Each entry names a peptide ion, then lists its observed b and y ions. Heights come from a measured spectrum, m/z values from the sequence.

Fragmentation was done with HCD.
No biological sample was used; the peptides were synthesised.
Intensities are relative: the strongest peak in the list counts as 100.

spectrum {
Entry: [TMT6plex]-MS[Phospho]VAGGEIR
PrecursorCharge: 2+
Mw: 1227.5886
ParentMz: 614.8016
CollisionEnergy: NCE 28
    175.119:31.0 = y1
    288.203:100.0 = y2
    361.211:19.0 = b1
    474.267:3.0 = y4
    528.209:10.0 = b2
    531.289:11.0 = y5
    602.326:17.0 = y6
    627.277:4.0 = b3
    698.315:9.0 = b4
    701.394:28.0 = y7
    812.357:3.0 = b6
    868.392:3.0 = y8
    941.400:28.0 = b7
    1054.484:7.0 = b8
}

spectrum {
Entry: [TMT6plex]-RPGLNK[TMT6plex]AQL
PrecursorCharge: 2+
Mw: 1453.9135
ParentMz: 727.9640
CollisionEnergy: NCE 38
    386.271:100.0 = b1
    535.332:7.6 = y8^2+
    540.346:3.0 = b3
    562.869:16.7 = b6^2+
    598.387:22.7 = b7^2+
    653.430:3.0 = b4
    662.417:45.5 = b8^2+
    688.456:7.6 = y4
    767.473:4.5 = b5
    802.498:7.6 = y5
    972.604:3.0 = y7
    1069.657:65.1 = y8
    1195.768:1.5 = b7
}

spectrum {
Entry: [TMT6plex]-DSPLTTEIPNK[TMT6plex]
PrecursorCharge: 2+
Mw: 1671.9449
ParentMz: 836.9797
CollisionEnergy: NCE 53
    345.197:100.0 = b1
    376.276:20.0 = y1
    432.229:49.0 = b2
    490.319:10.0 = y2
    529.282:11.0 = b3
    587.371:15.0 = y3
    642.366:15.0 = b4
    743.414:7.0 = b5
    844.461:2.0 = b6
    973.504:1.0 = b7
}

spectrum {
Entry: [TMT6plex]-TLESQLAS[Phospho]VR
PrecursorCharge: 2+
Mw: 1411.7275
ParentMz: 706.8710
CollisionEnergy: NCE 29
    175.119:81.0 = y1
    274.187:100.0 = y2
    331.218:42.0 = b1
    441.186:5.0 = y3
    444.302:19.0 = b2
    573.345:49.0 = b3
    660.377:15.0 = b4
    788.435:36.0 = b5
    840.398:3.0 = y7
    901.519:34.0 = b6
    972.556:13.0 = b7
}

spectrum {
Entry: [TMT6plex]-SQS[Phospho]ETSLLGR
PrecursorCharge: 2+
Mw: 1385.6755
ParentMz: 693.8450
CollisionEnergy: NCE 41
    175.119:100.0 = y1
    232.140:32.0 = y2
    317.202:62.0 = b1
    445.261:26.0 = b2
    458.309:12.0 = y4
    545.341:16.0 = y5
    646.388:25.0 = y6
    775.431:10.0 = y7
}

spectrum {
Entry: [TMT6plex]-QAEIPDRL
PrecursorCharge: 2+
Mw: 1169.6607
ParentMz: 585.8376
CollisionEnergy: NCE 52
    132.102:4.0 = y1
    288.203:44.0 = y2
    358.229:82.0 = b1
    403.230:2.0 = y3
    429.266:70.0 = b2
    500.283:35.0 = y4
    558.308:100.0 = b3
    613.367:5.0 = y5
    671.393:7.0 = b4
}

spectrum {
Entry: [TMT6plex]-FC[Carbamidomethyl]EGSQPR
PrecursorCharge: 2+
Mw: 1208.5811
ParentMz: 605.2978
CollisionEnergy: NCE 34
    175.119:22.0 = y1
    272.172:36.0 = y2
    377.239:36.0 = b1
    537.269:18.0 = b2
    544.284:71.0 = y5
    666.312:45.0 = b3
    673.326:18.0 = y6
    723.333:27.0 = b4
    810.365:41.0 = b5
    833.357:55.0 = y7
    938.424:100.0 = b6
}

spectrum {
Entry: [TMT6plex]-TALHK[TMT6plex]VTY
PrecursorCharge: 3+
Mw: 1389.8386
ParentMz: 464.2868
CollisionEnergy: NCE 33
    182.081:6.9 = y1
    283.129:15.5 = y2
    326.703:81.0 = b4^2+
    331.218:3.4 = b1
    402.255:25.9 = b2
    438.761:6.9 = y5^2+
    505.332:56.9 = b5^2+
    515.339:100.0 = b3
    554.866:13.8 = b6^2+
    605.390:1.7 = b7^2+
    652.398:3.4 = b4
    739.455:13.8 = y4
    876.514:1.7 = y5
}

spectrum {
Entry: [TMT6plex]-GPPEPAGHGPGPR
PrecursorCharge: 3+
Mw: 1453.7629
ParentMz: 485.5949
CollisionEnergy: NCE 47
    175.119:5.0 = y1
    272.172:4.0 = y2
    287.192:100.0 = b1
    310.667:6.0 = y6^2+
    329.193:4.0 = y3
    339.178:2.0 = y7^2+
    384.244:35.0 = b2
    423.222:4.0 = y9^2+
    426.246:19.0 = y4
    481.297:1.0 = b3
    483.267:39.0 = y5
    610.340:42.0 = b4
    620.326:7.0 = y6
    677.348:13.0 = y7
    707.393:2.0 = b5
    748.385:12.0 = y8
    778.430:3.0 = b6
    835.451:4.0 = b7
    845.438:11.0 = y9
    1071.533:1.0 = y11
}

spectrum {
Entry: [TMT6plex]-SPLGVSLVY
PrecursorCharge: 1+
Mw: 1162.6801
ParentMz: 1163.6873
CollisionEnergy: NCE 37
    281.150:2.0 = y2
    317.202:82.0 = b1
    414.255:5.0 = b2
    527.339:36.0 = b3
    584.361:100.0 = b4
    683.429:49.0 = b5
    770.461:67.0 = b6
    847.492:2.0 = y8
    883.545:21.0 = b7
    982.613:8.0 = b8
}

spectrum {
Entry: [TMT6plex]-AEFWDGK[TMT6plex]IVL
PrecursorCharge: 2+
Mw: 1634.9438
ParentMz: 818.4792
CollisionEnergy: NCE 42
    231.170:16.0 = y2
    301.207:51.0 = b1
    430.250:100.0 = b2
    530.324:9.0 = y7^2+
    577.318:47.0 = b3
    646.856:44.0 = b7^2+
    701.512:4.0 = y4
    703.398:12.0 = b8^2+
    752.932:4.0 = b9^2+
    758.534:33.0 = y5
    763.398:12.0 = b4
    873.561:8.0 = y6
    878.425:54.0 = b5
    935.446:10.0 = b6
    1059.640:6.0 = y7
    1206.708:3.0 = y8
    1335.751:2.0 = y9
}